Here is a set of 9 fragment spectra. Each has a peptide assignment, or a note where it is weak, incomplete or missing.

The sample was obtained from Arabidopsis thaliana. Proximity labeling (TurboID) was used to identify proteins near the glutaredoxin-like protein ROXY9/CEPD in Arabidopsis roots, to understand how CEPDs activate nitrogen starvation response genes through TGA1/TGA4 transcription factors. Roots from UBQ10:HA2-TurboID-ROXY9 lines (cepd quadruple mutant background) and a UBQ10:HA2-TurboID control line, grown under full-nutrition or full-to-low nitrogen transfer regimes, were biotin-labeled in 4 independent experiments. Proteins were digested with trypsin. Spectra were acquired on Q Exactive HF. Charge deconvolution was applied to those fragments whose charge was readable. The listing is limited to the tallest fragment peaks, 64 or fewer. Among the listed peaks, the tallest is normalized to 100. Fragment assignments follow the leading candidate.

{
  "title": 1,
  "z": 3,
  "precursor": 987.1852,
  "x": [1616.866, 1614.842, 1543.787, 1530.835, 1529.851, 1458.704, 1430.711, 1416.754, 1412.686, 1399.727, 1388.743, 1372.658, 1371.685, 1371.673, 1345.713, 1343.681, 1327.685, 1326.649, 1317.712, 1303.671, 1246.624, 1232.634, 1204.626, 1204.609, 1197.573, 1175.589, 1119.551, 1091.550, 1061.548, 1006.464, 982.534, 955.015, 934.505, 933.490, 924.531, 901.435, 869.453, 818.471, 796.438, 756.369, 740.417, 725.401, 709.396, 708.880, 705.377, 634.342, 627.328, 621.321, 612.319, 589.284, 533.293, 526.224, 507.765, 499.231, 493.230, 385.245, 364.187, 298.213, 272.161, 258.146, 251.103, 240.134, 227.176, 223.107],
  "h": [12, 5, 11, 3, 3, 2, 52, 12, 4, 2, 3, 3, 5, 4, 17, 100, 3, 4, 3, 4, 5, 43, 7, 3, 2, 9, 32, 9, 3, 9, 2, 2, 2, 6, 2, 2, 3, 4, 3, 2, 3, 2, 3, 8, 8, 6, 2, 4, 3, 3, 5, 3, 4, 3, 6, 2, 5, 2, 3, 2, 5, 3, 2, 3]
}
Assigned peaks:
m/z 223.107: a2
m/z 227.176: internal II
m/z 251.103: b2
m/z 258.146: y5-H2O²⁺
m/z 272.161: internal AIS
m/z 298.213: internal ILA
m/z 364.187: b3
m/z 385.245: internal LAIS
m/z 493.230: b4
m/z 499.231: internal PNC(pam)I
m/z 526.224: internal PANQD
m/z 533.293: y5
m/z 612.319: internal PNC(pam)II
m/z 621.321: b5
m/z 634.342: y6
m/z 705.377: y7
m/z 708.880: b12²⁺
m/z 725.401: internal PNC(pam)IIL
m/z 933.490: y9
m/z 1006.464: b8
m/z 1061.548: y10
m/z 1091.550: a9
m/z 1119.551: b9
m/z 1175.589: y11
m/z 1232.634: b10
m/z 1246.624: y12
m/z 1326.649: y13-NH3
m/z 1343.681: y13
m/z 1345.713: b11
m/z 1399.727: b12-NH3
m/z 1416.754: b12
m/z 1430.711: y14
m/z 1529.851: b13
m/z 1543.787: y15
m/z 1614.842: y16
m/z 1616.866: b14
Likeliest peptide: SYIEKPNC(pam)IILAISPANQDLATSDAIK
Probability correct: 70%
Also possible: nothing close

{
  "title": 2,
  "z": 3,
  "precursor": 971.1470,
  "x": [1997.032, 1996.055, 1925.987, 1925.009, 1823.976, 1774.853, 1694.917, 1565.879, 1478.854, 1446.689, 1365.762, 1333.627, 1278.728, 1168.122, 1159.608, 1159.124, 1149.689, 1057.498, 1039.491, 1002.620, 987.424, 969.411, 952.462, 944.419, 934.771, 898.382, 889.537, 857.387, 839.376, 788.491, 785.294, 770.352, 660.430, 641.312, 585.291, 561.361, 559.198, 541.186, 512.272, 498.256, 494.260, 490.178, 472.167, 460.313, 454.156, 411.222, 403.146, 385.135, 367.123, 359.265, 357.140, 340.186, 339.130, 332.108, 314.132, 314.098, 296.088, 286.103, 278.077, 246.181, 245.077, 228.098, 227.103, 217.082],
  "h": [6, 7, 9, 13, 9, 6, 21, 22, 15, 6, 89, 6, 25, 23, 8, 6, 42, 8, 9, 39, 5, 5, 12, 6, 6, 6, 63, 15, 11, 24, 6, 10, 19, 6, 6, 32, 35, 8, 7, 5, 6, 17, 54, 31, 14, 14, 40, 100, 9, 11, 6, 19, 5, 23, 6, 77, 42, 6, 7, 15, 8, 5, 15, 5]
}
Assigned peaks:
m/z 217.082: a2
m/z 227.103: internal PE
m/z 245.077: b2
m/z 246.181: y2
m/z 314.098: b3-H2O
m/z 332.108: b3
m/z 340.186: internal PEL
m/z 359.265: y3
m/z 385.135: b4-H2O
m/z 403.146: b4
m/z 411.222: internal PELA
m/z 460.313: y4
m/z 472.167: b5-H2O
m/z 490.178: b5
m/z 512.272: internal PELAT
m/z 559.198: b6-H2O
m/z 561.361: y5
m/z 641.312: internal PELATE
m/z 660.430: y6
m/z 785.294: b8-H2O
m/z 788.491: y7
m/z 889.537: y8
m/z 898.382: b9-H2O
m/z 969.411: b10-H2O
m/z 987.424: b10
m/z 1002.620: y9
m/z 1149.689: y10
m/z 1159.608: y21-NH3²⁺
m/z 1168.122: y21²⁺
m/z 1278.728: y11
m/z 1365.762: y12
m/z 1478.854: y13
m/z 1565.879: y14
m/z 1694.917: y15
m/z 1823.976: y16
m/z 1925.009: y17
m/z 1996.055: y18
Likeliest peptide: (fo)-ESSASSPELATEESISEFLTQVTTLVK
Probability correct: 85%
Also possible: nothing close
Modified residues: formylation on the N-terminus; Elemental formula: C125H203N29O50; Intensity explained: 80%; Residues the ladder does not order: E1-S2, P7-L9, V26-K27

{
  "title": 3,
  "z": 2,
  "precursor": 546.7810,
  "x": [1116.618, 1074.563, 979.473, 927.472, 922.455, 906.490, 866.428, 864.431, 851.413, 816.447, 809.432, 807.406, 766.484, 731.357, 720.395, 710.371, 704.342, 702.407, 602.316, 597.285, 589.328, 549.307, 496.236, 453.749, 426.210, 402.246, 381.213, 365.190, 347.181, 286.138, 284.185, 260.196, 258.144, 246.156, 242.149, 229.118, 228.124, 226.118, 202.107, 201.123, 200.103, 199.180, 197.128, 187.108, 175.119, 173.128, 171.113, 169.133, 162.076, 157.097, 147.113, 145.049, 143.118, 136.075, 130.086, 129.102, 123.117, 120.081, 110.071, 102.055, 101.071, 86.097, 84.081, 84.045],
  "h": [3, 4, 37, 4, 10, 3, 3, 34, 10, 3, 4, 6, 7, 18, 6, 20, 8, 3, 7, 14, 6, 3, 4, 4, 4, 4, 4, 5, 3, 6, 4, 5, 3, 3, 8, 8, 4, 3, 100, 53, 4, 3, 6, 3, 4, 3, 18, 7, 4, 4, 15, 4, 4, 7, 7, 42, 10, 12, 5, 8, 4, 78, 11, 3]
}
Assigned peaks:
m/z 84.045: imm E-H2O
m/z 84.081: imm K-NH3
m/z 86.097: imm L/I
m/z 102.055: imm E
m/z 120.081: imm F
m/z 129.102: y1-H2O
m/z 130.086: y1-NH3
m/z 143.118: a2
m/z 147.113: y1
m/z 171.113: b2
m/z 242.149: b3
m/z 260.196: y2
m/z 426.210: y6²⁺
m/z 704.342: y5
m/z 851.413: y6
m/z 922.455: y7
m/z 979.473: y8
Likeliest peptide: IGAFE(cam)EELK
Probability correct: 25%
Also possible: IGAFEEE(cam)LK (prob. 25%); IGAFEE(cam)ELK (prob. 25%)

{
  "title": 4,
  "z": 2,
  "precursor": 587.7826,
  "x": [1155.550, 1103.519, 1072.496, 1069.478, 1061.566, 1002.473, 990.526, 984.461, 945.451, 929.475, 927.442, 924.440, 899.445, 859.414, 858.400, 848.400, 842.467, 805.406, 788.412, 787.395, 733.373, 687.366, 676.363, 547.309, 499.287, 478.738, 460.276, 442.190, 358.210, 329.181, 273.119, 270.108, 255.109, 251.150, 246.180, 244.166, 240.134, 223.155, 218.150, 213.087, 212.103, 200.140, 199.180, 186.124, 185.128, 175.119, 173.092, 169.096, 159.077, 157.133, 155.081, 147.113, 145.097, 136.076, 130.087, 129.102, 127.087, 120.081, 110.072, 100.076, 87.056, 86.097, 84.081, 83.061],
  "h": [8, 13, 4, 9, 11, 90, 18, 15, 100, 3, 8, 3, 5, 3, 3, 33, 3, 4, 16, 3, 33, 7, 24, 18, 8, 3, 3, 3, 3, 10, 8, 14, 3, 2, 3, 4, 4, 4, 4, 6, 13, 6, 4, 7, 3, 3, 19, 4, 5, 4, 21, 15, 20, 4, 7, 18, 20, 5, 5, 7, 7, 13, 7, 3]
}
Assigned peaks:
m/z 84.081: imm K-NH3
m/z 86.097: imm L/I
m/z 129.102: y1-H2O
m/z 130.087: y1-NH3
m/z 145.097: a2
m/z 147.113: y1
m/z 155.081: b2-H2O
m/z 159.077: internal TG
m/z 173.092: b2
m/z 200.140: y2-H2O
m/z 212.103: b3-H2O
m/z 213.087: internal PD
m/z 218.150: y2
m/z 270.108: internal GPD
m/z 329.181: y3-H2O
m/z 442.190: b5
m/z 460.276: y4
m/z 547.309: y5
m/z 733.373: y7
m/z 848.400: y8
m/z 927.442: y9-H2O
m/z 945.451: y9
m/z 984.461: y10-H2O
m/z 1002.473: y10
m/z 1103.519: y11
Likeliest peptide: ATGPDGESLT(fo)AK
Probability correct: 85%
Also possible: nothing close
Modified residues: formylation on T10; Elemental formula: C48H79N13O21; Intensity explained: 68%; Residues the ladder does not order: G6-E7, L9-T10

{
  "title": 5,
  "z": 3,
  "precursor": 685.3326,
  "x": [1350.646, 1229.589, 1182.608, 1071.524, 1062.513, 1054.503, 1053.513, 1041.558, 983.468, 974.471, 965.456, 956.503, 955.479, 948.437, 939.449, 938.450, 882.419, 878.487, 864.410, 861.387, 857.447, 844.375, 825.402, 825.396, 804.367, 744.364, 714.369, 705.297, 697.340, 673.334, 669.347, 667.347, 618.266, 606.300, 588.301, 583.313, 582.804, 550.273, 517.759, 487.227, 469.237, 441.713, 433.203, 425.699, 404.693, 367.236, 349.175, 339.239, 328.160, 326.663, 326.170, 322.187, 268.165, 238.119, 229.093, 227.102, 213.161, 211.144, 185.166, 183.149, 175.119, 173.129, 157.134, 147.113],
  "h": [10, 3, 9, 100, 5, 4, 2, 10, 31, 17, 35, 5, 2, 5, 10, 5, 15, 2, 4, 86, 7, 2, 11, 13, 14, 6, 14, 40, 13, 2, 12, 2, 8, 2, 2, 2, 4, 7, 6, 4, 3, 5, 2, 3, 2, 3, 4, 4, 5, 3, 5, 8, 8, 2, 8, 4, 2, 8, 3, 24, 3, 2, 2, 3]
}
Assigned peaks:
m/z 157.134: a2
m/z 175.119: y1
m/z 183.149: internal PI-CO
m/z 211.144: internal PI
m/z 229.093: internal GGN
m/z 268.165: internal PIG
m/z 322.187: b3
m/z 349.175: b7²⁺
m/z 367.236: internal PIGV
m/z 404.693: b8-NH3²⁺
m/z 433.203: b9-NH3²⁺
m/z 441.713: b9²⁺
m/z 487.227: y4
m/z 550.273: b6
m/z 588.301: b12-H2O²⁺
m/z 606.300: y12-H2O²⁺
m/z 618.266: y5
m/z 669.347: a7
m/z 697.340: b7
m/z 705.297: y6
m/z 804.367: y7
m/z 825.402: b8
m/z 861.387: y8
m/z 864.410: b9-H2O
m/z 882.419: b9
m/z 955.479: a10
m/z 965.456: b10-H2O
m/z 974.471: y9
m/z 983.468: b10
m/z 1053.513: y10-H2O
m/z 1054.503: y10-NH3
m/z 1062.513: b11-H2O
m/z 1071.524: y10
m/z 1229.589: y12
Likeliest peptide: AIHGGNFQGTPIGVSMD(-h2o)NTR
Probability correct: 75%
Also possible: AIHGGNFQGTPIGVSMDNT(-h2o)R (prob. 10%)

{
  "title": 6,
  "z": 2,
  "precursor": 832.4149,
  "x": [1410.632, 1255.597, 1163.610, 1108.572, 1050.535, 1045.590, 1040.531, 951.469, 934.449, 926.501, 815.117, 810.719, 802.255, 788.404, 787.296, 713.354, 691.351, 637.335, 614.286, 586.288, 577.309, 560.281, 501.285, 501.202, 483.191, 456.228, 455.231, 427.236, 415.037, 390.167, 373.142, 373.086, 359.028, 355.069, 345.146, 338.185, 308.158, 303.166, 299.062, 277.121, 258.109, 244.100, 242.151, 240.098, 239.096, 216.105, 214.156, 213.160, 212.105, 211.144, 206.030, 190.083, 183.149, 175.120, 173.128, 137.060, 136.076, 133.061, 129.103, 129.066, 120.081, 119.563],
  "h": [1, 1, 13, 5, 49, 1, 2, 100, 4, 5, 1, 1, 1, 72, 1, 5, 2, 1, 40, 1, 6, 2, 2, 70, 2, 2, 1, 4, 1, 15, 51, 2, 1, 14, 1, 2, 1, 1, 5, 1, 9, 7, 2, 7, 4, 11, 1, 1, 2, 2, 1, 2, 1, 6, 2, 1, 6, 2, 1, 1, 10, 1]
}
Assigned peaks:
m/z 136.076: imm Y
m/z 175.120: y1
m/z 212.105: internal PN
m/z 213.160: internal LV
m/z 338.185: y2
m/z 390.167: b3
m/z 483.191: b4-H2O
m/z 501.202: b4
m/z 560.281: y5-NH3
m/z 577.309: y5
m/z 586.288: a5
m/z 614.286: b5
m/z 691.351: y6
m/z 713.354: b6
m/z 788.404: y7
m/z 934.449: y8-NH3
m/z 951.469: y8
m/z 1050.535: y9
m/z 1163.610: y10
m/z 1255.597: b11
Likeliest peptide: LM(ox)EQ(-nh3)LVYPNPAAYR
Probability correct: 70%
Also possible: nothing close

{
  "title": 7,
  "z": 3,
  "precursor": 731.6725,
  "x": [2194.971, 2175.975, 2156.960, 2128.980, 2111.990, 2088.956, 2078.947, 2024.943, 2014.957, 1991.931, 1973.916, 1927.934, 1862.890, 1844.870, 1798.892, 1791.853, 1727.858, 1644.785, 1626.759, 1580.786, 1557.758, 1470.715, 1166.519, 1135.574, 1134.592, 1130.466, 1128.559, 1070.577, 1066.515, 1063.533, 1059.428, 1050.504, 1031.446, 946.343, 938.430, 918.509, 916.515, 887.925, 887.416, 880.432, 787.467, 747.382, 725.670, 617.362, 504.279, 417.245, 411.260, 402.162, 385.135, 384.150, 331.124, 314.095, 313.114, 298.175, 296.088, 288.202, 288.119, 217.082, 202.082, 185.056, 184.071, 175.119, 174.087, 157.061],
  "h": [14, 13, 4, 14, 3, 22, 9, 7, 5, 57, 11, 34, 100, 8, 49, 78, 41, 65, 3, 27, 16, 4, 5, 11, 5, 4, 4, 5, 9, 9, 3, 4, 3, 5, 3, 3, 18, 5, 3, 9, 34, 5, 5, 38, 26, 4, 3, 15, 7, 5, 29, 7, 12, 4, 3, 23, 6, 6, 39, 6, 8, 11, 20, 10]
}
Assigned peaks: no ion series assigned
Likeliest peptide: none found

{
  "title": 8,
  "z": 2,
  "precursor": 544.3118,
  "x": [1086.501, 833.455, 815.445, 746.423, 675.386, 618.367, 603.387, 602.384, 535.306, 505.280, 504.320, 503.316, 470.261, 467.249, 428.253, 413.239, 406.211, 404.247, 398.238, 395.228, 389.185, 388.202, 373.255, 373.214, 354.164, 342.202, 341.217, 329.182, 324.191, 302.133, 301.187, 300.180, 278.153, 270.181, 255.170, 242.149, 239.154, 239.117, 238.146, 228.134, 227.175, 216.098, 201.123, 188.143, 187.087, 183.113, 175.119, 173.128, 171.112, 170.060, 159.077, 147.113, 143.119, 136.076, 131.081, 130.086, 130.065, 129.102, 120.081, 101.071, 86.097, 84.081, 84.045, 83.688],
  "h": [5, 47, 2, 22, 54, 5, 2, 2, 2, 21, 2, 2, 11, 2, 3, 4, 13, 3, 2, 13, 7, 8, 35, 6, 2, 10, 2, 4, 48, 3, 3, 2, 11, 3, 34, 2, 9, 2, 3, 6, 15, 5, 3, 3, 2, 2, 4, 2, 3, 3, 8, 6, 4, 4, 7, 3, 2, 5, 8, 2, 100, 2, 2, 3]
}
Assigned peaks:
m/z 84.045: imm Q-NH3
m/z 84.081: imm K-NH3
m/z 86.097: imm L/I
m/z 101.071: imm Q
m/z 129.102: y1-H2O
m/z 130.086: y1-NH3
m/z 131.081: internal SA-CO
m/z 143.119: internal GI-CO
m/z 147.113: y1
m/z 159.077: internal SA
m/z 171.112: internal GI
m/z 173.128: internal IS-CO
m/z 183.113: internal IS-H2O
m/z 201.123: internal IS
m/z 216.098: internal SAG
m/z 227.175: a2
m/z 228.134: internal VQ
m/z 242.149: internal AGI
m/z 255.170: b2
m/z 270.181: internal GIV
m/z 278.153: y2
m/z 324.191: b3-H2O
m/z 329.182: internal ISAG
m/z 341.217: internal IVQ
m/z 342.202: b3
m/z 388.202: y3-H2O
m/z 389.185: y3-NH3
m/z 395.228: b4-H2O
m/z 398.238: internal GIVQ
m/z 406.211: y3
m/z 413.239: b4
m/z 470.261: b5
m/z 505.280: y4
m/z 535.306: p-H2O²⁺
m/z 618.367: y5
m/z 675.386: y6
m/z 746.423: y7
m/z 815.445: y8-H2O
m/z 833.455: y8
Likeliest peptide: (fo)-LISAGIVQMK
Probability correct: 85%
Also possible: nothing close
Modified residues: formylation on the N-terminus; Elemental formula: C48H86N12O14S; Intensity explained: 81%; Residues the ladder does not order: L1-I2

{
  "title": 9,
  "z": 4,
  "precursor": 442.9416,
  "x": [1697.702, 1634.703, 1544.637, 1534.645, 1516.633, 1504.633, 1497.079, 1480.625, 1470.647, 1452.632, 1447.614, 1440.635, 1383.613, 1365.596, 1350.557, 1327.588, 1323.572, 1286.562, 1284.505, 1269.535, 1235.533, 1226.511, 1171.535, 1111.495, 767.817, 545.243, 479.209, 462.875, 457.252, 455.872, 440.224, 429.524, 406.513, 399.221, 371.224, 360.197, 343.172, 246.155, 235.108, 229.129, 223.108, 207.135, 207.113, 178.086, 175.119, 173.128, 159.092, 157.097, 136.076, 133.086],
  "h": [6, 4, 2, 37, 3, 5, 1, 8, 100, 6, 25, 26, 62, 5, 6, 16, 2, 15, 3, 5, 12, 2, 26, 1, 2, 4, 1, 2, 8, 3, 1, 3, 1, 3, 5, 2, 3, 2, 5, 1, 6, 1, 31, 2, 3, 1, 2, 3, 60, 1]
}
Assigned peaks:
m/z 136.076: imm Y
m/z 159.092: imm W
m/z 175.119: y1
m/z 207.113: a2
m/z 229.129: y4²⁺
m/z 235.108: b2
m/z 246.155: y2
m/z 343.172: y3-NH3
m/z 360.197: y3
m/z 440.224: y4-NH3
m/z 457.252: y4
m/z 767.817: y12²⁺
m/z 1286.562: y10-CH4SO
m/z 1350.557: y10
m/z 1383.613: y11-CH4SO
m/z 1447.614: y11
m/z 1470.647: y12-CH4SO
m/z 1516.633: y12-H2O
m/z 1534.645: y12
m/z 1697.702: y13
Likeliest peptide: AYSPDFM(ox)FIWPNAR, carrying a calcium ion in place of two protons (+37.947 Da) at an undetermined site
Probability correct: 80%
Also possible: AYSPDFMFIW(ox)PNAR + a calcium ion in place of two protons (+37.947 Da) (site open) (prob. 10%)